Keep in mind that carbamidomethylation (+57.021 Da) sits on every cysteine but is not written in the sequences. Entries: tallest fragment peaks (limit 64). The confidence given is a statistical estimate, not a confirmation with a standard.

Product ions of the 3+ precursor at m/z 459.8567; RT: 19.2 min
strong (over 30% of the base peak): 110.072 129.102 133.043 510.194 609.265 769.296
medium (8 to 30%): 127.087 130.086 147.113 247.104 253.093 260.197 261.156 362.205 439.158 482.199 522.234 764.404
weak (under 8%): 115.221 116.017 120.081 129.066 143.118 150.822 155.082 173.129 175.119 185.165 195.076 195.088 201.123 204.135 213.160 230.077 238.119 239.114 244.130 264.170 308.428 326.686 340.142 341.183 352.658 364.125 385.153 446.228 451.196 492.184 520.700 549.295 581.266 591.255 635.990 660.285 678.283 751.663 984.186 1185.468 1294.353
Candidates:
1) HDEGAVCSCTGGK 99%
Bonds covered: 10 of 12
Protein: Mucin-5B (MUC5B, Q9HC84)
Peaks accounted for: Imm-H (110.072); internal GA (129.066); y_1-H2O (129.102); y_1-NH3 (130.086); Imm-C(cam) (133.043); y_1 (147.113); y_2 (204.135); y_3-NH3 (244.130); b_2 (253.093); y_3 (261.156); y_4 (362.205); b_3-H2O (364.125); b_7^2+ (385.153); b_4 (439.158); a_5 (482.199); b_5-H2O (492.184); b_5 (510.194); y_5 (522.234); a_6 (581.266); b_6-H2O (591.255); b_6 (609.265); b_7 (769.296)

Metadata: Organism: Homo sapiens. Recorded for this sample: material: stimulated saliva; extract: LysC and trypsin digest; method: nano-LC C18 reversed phase, Q Exactive HF, top12 DDA HCD. The technique used to fragment the peptides was HCD.